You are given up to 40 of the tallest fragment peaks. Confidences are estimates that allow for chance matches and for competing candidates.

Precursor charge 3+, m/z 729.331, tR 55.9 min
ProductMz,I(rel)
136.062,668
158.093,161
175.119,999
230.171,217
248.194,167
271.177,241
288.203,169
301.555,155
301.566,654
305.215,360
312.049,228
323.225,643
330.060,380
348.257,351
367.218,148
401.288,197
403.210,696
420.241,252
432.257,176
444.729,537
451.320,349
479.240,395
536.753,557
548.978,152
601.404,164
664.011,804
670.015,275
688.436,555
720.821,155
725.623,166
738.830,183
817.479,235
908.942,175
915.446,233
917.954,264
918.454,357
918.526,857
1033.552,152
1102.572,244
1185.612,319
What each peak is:
ion	m/z
y1	175.119
y2	288.203
y3	401.288
y5	601.404
y6	688.436
y7	817.479
y8	918.526
y9	1033.552
b1	420.241
b5++	403.210
y1-NH3	158.093
y2-NH3	271.177
y10-H3PO4	1102.572
b6-H3PO4++	444.729
tag ion	305.215
Possible sequences:
#1 [TMTpro]-DRGGDT[Phospho]S[Phospho]DTESSIIIR, almost certain
Cleavages seen: 10 of 15
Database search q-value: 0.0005
From protein: Nuclear autoantigen Sp-100 (Sp100, O35892)
Residues: 308-323
Taxon: Mus musculus
Observed mass: 2184.971 Da

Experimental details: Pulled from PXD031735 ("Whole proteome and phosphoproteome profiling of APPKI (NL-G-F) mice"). The biological source of the sample is Mus musculus. Recorded for this sample: material: brain. Proteins were cut into peptides with trypsin. Fragment spectra were generated by HCD and measured on Q Exactive HF.